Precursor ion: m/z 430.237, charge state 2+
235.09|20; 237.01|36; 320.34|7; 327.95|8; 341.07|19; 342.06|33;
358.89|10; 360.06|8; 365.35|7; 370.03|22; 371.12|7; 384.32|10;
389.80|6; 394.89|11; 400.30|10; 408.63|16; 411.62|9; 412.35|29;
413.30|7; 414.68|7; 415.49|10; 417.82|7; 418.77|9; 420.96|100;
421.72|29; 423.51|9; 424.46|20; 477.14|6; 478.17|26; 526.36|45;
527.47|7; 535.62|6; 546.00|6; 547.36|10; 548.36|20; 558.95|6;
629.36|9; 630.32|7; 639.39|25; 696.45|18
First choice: YGINNIR[Label:13C(6)15N(4)], confident
Mods: a heavy SILAC label on R7; Calculated monoisotopic mass: 858.4587 Da; Explained intensity: 36%; Bonds covered: 4 of 6; From protein: Phenylalanine--tRNA ligase alpha subunit (Farsa, Q8C0C7); Species: Mus musculus; Order not fixed by the main ion series: N5-R7
Annotated peaks: 320.34 [y5++] | 412.35 [y3] | 413.30 [y3 isotope] | 420.96 [precursor-H2O++] | 526.36 [y4] | 527.47 [y4 isotope] | 639.39 [y5] | 696.45 [y6]

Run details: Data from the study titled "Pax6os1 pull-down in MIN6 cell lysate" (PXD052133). Source species: Mus musculus. The sample: strain: MIN6; material: cell lysate; treatment: RNA pull-down; bait: Pax6os1 (heavy) mixed with Slc16a1 3' UTR control (light). The digestion used trypsin. The instrument in this experiment was Orbitrap Fusion; ions were fragmented by CID. MS2 resolution: low (0.5 m/z tolerance).